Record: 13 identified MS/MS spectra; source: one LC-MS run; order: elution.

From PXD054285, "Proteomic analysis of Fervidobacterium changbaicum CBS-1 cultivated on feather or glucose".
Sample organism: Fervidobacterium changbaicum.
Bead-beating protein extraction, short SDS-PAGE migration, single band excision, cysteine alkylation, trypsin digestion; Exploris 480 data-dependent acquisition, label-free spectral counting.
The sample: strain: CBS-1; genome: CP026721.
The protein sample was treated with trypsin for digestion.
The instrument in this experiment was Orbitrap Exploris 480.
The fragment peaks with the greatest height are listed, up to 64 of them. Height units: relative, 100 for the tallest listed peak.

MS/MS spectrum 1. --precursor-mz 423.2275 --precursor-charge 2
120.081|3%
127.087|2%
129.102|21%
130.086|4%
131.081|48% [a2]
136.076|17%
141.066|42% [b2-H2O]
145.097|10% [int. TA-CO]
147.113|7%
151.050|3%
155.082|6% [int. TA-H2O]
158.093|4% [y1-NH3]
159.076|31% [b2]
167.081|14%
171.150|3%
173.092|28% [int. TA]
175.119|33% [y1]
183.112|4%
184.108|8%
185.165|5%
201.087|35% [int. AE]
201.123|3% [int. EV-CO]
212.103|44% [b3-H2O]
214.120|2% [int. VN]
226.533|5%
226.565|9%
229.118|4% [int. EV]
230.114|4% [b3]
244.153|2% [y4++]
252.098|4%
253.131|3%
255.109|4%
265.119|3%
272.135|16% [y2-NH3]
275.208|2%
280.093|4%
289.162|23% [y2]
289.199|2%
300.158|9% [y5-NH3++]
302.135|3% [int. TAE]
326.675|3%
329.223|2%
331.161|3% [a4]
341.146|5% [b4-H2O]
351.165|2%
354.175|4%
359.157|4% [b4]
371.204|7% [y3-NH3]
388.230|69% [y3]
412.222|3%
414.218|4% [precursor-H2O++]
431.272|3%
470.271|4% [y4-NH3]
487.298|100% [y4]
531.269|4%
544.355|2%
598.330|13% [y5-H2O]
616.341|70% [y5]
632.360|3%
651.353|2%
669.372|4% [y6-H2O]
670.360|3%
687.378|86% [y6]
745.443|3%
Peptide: GTAEVVNR
Confidence: secure, 99%
Chemical formula: C34H60N12O13; Precursor error: +0.2 ppm; Taxon: Fervidobacterium changbaicum; Precursor neutral mass: 844.440 Da

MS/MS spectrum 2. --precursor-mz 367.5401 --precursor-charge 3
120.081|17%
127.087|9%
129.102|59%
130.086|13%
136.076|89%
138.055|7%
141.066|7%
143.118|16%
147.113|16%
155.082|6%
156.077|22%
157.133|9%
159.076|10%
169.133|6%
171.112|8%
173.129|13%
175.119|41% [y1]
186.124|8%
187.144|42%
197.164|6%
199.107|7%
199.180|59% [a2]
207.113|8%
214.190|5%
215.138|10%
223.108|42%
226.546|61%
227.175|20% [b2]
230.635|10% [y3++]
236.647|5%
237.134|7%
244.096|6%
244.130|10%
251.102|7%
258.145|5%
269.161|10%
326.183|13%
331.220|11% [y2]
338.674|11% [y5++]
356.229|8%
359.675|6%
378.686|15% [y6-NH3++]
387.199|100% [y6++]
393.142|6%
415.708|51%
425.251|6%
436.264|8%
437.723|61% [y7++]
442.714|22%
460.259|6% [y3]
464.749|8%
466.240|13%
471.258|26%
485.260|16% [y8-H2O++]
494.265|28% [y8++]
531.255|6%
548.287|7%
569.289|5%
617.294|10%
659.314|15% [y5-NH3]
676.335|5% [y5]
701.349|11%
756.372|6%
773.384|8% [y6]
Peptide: LLTPSEERR
Confidence: secure, 99%
Chemical formula: C46H81N15O16; Precursor error: -0.1 ppm; Taxon: Fervidobacterium changbaicum; Precursor neutral mass: 1099.598 Da

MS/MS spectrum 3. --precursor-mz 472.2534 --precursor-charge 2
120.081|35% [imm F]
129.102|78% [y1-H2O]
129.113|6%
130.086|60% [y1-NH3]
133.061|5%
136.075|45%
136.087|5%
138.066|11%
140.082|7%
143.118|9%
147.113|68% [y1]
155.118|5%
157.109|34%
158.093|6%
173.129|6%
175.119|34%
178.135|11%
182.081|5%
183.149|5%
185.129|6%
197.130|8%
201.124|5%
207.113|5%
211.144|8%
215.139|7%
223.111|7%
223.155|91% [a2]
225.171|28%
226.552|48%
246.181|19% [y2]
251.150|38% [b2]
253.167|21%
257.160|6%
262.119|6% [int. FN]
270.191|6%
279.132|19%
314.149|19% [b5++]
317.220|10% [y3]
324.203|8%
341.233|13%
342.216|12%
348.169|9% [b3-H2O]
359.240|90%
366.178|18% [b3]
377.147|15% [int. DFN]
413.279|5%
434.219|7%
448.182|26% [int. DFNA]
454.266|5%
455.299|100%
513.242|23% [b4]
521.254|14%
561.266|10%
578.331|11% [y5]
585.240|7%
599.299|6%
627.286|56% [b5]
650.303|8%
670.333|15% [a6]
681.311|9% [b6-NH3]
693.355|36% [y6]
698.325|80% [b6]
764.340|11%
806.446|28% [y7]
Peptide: HIDFNAVK
Confidence: secure, 99%
Chemical formula: C43H66N12O12; Precursor error: -0.1 ppm; Taxon: Fervidobacterium changbaicum; Precursor neutral mass: 942.492 Da

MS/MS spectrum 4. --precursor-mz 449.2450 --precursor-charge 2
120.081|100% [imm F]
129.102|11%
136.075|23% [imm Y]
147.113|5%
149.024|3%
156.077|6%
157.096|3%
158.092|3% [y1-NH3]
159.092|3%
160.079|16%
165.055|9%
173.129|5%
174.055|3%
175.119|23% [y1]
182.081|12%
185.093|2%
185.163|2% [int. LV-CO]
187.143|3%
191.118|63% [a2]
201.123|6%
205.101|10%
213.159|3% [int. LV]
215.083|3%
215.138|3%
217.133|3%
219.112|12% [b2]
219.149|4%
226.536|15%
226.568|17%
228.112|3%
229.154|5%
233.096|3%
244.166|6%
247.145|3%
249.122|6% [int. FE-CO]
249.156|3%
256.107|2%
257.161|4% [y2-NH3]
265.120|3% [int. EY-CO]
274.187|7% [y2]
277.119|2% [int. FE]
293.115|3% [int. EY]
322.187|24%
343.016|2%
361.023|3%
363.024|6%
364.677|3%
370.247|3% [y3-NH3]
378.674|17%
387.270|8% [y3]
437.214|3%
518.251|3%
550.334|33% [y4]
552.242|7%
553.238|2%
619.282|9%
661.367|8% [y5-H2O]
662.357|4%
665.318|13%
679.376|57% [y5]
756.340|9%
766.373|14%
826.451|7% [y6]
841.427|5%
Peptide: AFEYLVR
Confidence: secure, 99%
Chemical formula: C43H64N10O11; Precursor error: -0.2 ppm; Taxon: Fervidobacterium changbaicum; Precursor neutral mass: 896.475 Da

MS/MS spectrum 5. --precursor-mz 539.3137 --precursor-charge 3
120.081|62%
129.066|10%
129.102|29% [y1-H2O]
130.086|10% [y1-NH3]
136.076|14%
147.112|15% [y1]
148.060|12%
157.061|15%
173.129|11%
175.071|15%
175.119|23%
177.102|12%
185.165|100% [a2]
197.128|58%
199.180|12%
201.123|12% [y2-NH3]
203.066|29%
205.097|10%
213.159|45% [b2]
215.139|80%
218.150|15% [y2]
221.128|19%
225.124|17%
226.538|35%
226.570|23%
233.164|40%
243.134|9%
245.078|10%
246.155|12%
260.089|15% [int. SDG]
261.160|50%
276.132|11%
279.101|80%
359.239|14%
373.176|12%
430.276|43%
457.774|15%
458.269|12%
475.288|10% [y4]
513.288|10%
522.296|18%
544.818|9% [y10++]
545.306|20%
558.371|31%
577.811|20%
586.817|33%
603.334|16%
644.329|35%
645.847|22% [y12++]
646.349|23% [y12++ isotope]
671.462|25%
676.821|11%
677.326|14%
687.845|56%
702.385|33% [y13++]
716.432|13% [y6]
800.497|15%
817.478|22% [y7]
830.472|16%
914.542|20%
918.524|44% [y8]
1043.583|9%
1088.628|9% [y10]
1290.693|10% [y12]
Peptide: VLLSDGLTTIQKEAK
Confidence: secure, 99%
Chemical formula: C71H126N18O24; Precursor error: +0.0 ppm; Taxon: Fervidobacterium changbaicum; Precursor neutral mass: 1614.919 Da
Another precursor seems to contribute: ELSDEENELKALAR, 3+, precursor 539.61. Ions: 175.119 y1; 243.134 b2; 246.155 y2; 359.239 y3; 430.276 y4; 558.371 y5; 800.497 y7; 914.542 y8; 1043.583 y9

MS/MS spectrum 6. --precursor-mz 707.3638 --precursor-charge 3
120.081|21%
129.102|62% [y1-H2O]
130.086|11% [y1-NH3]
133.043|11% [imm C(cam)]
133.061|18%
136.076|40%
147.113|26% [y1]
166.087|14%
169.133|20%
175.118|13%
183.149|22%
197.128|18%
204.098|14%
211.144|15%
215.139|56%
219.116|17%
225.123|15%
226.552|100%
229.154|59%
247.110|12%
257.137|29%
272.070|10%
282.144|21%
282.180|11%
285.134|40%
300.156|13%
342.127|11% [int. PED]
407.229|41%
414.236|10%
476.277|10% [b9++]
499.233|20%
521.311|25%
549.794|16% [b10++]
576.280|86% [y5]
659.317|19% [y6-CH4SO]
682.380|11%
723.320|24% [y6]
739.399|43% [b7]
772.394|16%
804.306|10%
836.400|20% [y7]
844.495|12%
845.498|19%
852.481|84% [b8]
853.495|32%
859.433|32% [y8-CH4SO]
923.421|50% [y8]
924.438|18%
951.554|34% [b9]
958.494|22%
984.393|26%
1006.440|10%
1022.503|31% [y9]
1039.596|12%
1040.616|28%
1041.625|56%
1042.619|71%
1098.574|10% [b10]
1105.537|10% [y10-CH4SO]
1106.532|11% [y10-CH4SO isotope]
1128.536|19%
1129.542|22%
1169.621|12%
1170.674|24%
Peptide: IGVKPEDIVM(+15.99)VSIM(+15.99)PC(+57.02)TAK
Confidence: secure, 99%
Chemical formula: C91H158N22O29S3; Precursor error: -1.5 ppm; Taxon: Fervidobacterium changbaicum; Precursor neutral mass: 2119.070 Da

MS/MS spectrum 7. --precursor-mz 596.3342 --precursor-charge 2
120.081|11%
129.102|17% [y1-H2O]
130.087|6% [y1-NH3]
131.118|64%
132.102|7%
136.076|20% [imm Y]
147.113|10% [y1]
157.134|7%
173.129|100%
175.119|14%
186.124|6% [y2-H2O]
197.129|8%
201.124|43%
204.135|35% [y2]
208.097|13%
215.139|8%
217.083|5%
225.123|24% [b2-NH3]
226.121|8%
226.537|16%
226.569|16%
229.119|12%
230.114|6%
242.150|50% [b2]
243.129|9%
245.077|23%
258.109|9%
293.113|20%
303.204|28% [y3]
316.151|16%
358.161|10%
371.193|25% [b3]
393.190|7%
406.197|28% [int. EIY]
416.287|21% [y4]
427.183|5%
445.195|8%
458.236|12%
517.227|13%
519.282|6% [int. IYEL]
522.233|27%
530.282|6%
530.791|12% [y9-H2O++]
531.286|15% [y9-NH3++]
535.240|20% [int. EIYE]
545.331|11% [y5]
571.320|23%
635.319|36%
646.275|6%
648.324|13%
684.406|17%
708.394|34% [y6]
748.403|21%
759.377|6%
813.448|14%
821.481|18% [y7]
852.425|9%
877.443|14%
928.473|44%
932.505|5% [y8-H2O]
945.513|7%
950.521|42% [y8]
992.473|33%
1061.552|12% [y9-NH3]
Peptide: LQEIYELVGK
Confidence: secure, 99%
Chemical formula: C55H90N12O17; Precursor error: -0.7 ppm; Taxon: Fervidobacterium changbaicum; Precursor neutral mass: 1190.654 Da
Another precursor seems to contribute: SLDELIEM(+15.99)AR, 2+, precursor 596.80. Ions: 175.119 y1; 201.124 b2; 316.151 b3; 393.190 y3; 445.195 b4; 522.233 y4; 635.319 y5; 748.403 y6; 877.443 y7; 992.473 y8

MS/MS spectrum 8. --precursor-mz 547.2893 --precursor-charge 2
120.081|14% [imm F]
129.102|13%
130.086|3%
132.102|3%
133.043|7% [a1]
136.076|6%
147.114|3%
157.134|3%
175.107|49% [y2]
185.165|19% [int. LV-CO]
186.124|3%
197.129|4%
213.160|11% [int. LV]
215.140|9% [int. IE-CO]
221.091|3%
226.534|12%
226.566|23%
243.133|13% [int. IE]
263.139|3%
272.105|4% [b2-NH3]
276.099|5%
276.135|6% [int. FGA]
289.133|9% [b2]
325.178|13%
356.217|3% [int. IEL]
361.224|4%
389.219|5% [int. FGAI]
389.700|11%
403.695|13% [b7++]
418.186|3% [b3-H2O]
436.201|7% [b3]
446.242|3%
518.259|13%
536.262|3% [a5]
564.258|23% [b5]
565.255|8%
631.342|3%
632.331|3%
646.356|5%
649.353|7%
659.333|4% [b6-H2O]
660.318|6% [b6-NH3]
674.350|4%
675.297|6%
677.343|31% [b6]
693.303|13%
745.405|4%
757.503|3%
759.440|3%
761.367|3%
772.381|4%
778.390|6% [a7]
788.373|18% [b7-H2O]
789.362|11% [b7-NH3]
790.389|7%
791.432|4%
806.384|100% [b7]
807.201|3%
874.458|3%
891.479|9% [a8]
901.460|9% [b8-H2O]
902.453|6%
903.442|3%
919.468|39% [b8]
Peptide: C(+57.02)KFGAIELVG
Confidence: secure, 99%
Chemical formula: C49H80N12O14S; Precursor error: +0.3 ppm; Taxon: Fervidobacterium changbaicum; Precursor neutral mass: 1092.564 Da

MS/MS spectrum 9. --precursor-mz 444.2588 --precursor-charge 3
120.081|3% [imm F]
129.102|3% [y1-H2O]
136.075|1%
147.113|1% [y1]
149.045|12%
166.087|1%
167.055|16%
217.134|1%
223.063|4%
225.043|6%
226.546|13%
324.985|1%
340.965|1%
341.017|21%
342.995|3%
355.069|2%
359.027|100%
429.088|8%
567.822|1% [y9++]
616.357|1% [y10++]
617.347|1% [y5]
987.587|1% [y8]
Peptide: VPFEIKIDELK
Confidence: probable, 90%
Chemical formula: C63H103N13O18; Precursor error: +0.1 ppm; Taxon: Fervidobacterium changbaicum; Precursor neutral mass: 1329.755 Da

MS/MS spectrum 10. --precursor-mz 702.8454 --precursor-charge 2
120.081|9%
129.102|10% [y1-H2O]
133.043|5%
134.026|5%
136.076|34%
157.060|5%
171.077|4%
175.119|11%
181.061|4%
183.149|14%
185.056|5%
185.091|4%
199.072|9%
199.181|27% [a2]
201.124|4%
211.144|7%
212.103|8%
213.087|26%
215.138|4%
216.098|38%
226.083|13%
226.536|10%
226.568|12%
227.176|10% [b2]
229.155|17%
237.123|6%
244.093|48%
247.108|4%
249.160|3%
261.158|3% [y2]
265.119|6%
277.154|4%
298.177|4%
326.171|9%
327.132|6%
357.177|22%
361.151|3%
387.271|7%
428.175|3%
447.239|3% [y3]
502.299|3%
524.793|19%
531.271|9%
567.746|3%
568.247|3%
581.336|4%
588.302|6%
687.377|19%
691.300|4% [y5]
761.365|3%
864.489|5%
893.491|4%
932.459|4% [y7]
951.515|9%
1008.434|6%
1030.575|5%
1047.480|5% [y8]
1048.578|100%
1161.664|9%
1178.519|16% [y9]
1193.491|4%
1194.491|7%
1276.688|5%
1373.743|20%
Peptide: IIMDLQDEWNK
Confidence: probable, 90%
Chemical formula: C62H97N15O20S; Precursor error: +0.5 ppm; Taxon: Fervidobacterium changbaicum; Precursor neutral mass: 1403.676 Da

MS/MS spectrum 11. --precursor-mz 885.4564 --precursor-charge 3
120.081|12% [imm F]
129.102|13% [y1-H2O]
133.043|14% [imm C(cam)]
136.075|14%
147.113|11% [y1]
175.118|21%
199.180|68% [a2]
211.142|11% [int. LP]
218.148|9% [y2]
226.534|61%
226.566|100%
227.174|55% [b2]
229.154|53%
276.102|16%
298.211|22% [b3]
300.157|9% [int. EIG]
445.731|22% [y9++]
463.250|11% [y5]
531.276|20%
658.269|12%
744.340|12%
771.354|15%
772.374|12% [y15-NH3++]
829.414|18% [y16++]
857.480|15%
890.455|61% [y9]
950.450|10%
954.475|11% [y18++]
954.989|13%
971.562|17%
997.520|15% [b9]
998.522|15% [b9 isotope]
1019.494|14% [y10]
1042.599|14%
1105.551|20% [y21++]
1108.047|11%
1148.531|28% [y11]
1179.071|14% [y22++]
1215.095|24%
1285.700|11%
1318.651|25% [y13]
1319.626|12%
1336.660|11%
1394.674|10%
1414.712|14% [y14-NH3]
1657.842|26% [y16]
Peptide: LLAFC(+57.02)AAHLPEIGIEEPSKDSASAK
Confidence: secure, 99%
Chemical formula: C117H188N30O38S; Precursor error: +2.0 ppm; Taxon: Fervidobacterium changbaicum; Precursor neutral mass: 2653.347 Da

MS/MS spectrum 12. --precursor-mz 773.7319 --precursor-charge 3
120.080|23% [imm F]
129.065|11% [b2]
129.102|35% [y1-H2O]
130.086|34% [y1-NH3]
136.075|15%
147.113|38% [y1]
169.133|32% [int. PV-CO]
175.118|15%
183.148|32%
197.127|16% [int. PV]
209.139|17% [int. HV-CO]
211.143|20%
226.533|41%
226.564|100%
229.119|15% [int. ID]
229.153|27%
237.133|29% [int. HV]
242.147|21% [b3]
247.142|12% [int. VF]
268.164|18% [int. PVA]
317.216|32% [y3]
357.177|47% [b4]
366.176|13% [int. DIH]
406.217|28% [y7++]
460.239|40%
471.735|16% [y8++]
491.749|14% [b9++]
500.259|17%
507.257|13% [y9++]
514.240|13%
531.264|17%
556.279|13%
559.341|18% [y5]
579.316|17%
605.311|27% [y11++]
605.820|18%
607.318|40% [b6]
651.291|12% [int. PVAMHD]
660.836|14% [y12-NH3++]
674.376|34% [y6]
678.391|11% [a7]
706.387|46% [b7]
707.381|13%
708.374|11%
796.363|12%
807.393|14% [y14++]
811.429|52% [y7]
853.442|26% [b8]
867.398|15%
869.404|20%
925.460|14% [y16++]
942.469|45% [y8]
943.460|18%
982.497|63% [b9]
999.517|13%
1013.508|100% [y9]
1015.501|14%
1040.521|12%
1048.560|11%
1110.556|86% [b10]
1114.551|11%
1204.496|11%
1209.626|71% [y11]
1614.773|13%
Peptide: AGIDIHVFEQPVAMHDIEGLK
Confidence: secure, 99%
Chemical formula: C104H163N27O31S; Precursor error: +0.4 ppm; Taxon: Fervidobacterium changbaicum; Precursor neutral mass: 2318.174 Da

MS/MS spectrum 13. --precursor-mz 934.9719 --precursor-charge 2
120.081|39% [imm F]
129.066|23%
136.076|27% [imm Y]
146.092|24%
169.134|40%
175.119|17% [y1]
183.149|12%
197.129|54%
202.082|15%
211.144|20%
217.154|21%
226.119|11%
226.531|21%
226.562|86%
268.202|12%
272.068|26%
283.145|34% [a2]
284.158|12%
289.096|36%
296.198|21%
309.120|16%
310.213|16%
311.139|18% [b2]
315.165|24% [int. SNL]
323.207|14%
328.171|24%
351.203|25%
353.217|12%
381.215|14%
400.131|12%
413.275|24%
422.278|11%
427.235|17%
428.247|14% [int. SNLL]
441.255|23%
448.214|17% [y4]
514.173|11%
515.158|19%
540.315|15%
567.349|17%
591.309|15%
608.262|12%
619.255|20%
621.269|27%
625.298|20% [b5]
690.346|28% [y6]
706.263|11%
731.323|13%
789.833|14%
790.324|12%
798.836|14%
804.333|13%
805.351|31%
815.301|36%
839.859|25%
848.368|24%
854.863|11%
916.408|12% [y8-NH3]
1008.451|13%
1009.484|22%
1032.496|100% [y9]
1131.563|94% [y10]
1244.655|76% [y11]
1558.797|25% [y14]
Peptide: FYSNLLVVQDLESGER
Confidence: probable, 90%
Chemical formula: C83H129N21O28; Precursor error: -1.3 ppm; Taxon: Fervidobacterium changbaicum; Precursor neutral mass: 1867.929 Da